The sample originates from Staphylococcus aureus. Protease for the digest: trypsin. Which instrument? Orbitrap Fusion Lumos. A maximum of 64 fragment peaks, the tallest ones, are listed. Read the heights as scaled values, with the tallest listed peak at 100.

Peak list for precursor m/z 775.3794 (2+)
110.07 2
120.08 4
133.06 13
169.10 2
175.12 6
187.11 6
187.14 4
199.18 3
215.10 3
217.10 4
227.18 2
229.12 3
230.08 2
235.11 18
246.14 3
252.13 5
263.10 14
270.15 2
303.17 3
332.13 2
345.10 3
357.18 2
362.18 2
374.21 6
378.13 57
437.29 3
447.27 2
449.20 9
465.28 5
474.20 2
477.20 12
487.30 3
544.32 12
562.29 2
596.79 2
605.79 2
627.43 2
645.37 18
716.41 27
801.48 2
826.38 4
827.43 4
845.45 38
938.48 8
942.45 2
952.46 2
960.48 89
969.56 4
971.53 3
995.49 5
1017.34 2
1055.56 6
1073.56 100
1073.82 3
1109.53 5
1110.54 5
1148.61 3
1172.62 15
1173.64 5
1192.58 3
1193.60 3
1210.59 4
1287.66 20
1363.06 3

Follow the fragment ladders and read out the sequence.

Neutral precursor mass: 1548.744 Da, from m/z 775.3794 at charge 2+.

From the C-terminus, the y series, with water plus one proton (19.018) as its origin:
y1 175.12: +156.10 = R
y2 303.17: +128.05 = Q
y3 374.21: +71.04 = A
y4 487.30: +113.09 = L/I
y5 544.32: +57.02 = G
y6 645.37: +101.05 = T
y7 716.41: +71.04 = A
y8 845.45: +129.04 = E
y9 960.48: +115.03 = D
y10 1073.56: +113.08 = L/I
y11 1172.62: +99.06 = V
y12 1287.66: +115.04 = D
Beyond the last y ion, up to the whole peptide (MH+): 262.09 = a gap that may be D + F, or M + M (this step gives no order)

b series, reading in from the N-terminus, initial value a proton (1.007):
b2 263.10: +262.09 = a gap that may be D + F, or M + M (this step gives no order)
b3 378.13: +115.03 = D
b4 477.20: +99.07 = V

From these steps alone: <262.09>DVLDEATGLAQR. L stands for leucine or isoleucine, which have the same mass.

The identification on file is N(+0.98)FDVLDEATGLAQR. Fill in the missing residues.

- N(+0.98)F: calculated 262.095, observed 262.09
Calculated mass 1548.742 Da; observed 1548.744 Da.

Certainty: 0.98
Annotation: y1 +R 175.12 | y2 +Q 303.17 | y3 +A 374.21 | y4 +L 487.30 | y5 +G 544.32 | y6 +T 645.37 | y7 +A 716.41 | y8 +E 845.45 | y9 +D 960.48 | y10 +L 1073.56 | y11 +V 1172.62 | y12 +D 1287.66 | b2 +N(+0.98)F 263.10 | b3 +D 378.13 | b4 +V 477.20 | y3-NH3 357.18 | y10-H2O 1055.56 | a2 235.11 | a4 449.20 | internal-DV-CO 187.11 | internal-DV 215.10 | internal-LD 229.12 | immonium F 120.08